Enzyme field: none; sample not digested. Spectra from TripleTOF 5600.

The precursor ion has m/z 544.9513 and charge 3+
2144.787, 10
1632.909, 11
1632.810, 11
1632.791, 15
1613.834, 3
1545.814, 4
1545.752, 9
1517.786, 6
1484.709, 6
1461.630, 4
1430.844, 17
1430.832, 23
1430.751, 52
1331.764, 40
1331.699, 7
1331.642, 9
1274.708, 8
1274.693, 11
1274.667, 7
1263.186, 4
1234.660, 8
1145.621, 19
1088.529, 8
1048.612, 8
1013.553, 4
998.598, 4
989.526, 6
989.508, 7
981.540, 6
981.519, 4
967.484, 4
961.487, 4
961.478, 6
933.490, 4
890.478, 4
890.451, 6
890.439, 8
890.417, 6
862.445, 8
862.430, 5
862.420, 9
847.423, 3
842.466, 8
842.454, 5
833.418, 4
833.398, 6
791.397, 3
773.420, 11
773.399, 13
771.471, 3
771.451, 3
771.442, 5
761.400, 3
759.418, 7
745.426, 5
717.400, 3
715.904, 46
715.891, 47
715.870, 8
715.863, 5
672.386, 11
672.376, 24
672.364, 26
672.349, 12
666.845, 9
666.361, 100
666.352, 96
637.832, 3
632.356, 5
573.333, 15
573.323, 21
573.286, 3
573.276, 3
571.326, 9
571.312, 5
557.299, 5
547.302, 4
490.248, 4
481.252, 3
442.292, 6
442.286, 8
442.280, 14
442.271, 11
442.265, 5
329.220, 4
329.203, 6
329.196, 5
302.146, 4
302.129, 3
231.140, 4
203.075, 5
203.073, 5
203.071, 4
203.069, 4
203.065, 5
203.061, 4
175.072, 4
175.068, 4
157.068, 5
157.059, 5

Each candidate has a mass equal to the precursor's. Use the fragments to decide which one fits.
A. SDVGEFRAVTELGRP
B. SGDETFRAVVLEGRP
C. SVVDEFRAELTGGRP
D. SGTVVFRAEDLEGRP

Selected: A, SDVGEFRAVTELGRP. Series b and y, matched ions: 20 for A, 5 for B, 5 for C and 5 for D.

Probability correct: 99%
Assigned peaks:
y3 329.196
y4 442.280
y5 571.326
y6 672.364
y7 771.442
y8 842.466
y10 1145.621
y10++ 573.323
y11 1274.693
y12 1331.699
y12++ 666.361
y13 1430.751
y13++ 715.891
y14 1545.814
y14++ 773.399
b2 203.065
b3 302.129
b8 862.420
b9 961.478
b14 1517.786
y9-NH3 981.540
a2 175.072